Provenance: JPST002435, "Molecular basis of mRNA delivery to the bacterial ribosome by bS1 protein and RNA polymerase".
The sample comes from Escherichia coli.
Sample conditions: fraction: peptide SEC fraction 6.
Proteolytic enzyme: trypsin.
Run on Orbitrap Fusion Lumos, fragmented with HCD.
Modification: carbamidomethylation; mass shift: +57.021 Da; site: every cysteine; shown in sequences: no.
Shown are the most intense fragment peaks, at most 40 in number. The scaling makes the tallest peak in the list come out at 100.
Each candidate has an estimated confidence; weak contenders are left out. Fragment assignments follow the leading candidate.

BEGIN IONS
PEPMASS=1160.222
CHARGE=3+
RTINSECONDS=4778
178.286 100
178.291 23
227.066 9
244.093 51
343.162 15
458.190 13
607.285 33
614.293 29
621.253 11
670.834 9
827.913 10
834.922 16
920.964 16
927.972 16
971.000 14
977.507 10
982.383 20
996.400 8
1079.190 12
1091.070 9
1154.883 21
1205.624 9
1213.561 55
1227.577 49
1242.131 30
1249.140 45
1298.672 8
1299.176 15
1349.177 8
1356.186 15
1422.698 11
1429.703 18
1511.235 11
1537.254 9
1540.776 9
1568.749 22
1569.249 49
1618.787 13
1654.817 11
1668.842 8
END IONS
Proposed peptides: no confident match